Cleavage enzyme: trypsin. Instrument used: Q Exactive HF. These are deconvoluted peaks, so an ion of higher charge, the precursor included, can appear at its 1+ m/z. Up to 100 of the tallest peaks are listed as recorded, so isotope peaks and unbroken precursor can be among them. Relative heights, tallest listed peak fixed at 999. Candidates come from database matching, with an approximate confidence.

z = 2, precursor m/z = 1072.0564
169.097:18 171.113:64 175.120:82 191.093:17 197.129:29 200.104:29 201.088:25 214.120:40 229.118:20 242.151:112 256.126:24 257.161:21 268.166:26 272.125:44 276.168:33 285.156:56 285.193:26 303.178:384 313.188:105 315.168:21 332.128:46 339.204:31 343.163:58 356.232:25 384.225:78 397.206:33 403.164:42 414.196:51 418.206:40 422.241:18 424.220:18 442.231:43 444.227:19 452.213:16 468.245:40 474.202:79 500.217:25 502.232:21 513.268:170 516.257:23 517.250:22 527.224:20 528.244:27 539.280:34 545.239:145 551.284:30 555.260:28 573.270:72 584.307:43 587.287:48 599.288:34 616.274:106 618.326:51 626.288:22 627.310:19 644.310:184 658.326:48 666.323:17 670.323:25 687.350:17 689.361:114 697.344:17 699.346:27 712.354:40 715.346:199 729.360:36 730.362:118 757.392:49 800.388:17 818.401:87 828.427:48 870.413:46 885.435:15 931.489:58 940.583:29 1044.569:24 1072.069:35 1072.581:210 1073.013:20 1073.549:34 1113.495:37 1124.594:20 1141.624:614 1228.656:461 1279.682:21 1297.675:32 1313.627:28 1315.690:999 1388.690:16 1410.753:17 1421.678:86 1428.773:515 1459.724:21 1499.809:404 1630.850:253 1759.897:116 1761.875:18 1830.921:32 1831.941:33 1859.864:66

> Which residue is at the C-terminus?
R, arginine.

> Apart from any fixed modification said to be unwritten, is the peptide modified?
No modification to report.

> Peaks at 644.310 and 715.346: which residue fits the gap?
Gap of 71.036 observed, consistent with residue mass 71.037 for alanine (A).

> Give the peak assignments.
| m/z | ion |
|---|---|
| 175.120 | y1 |
| 303.178 | y3 |
| 418.206 | y4 |
| 618.326 | y6 |
| 689.361 | y7 |
| 818.401 | y8 |
| 931.489 | y9 |
| 1044.569 | y10 |
| 1141.624 | y11 |
| 1228.656 | y12 |
| 1315.690 | y13 |
| 1428.773 | y14 |
| 1499.809 | y15 |
| 1630.850 | y16 |
| 1759.897 | y17 |
| 1830.921 | y18 |
| 171.113 | b2 |
| 242.151 | b3 |
| 313.188 | b4 |
| 384.225 | b5 |
| 513.268 | b6 |
| 644.310 | b7 |
| 715.346 | b8 |
| 828.427 | b9 |
| 800.388 | y8-H2O |
| 1124.594 | y11-NH3 |
| 1297.675 | y13-H2O |
| 1410.753 | y14-H2O |
| 285.193 | a4 |
| 356.232 | a5 |
| 687.350 | a8 |
| 201.088 | internal AE |
| 214.120 | internal AAA |
| 229.118 | internal ID |
| 272.125 | internal AAE |
| 332.128 | internal AEM |
| 343.163 | internal AAAE |
| 403.164 | internal AAEM |

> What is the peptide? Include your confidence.
AVAAAEMAISSPLLEASIDGAR
Confidence in the match: 0.99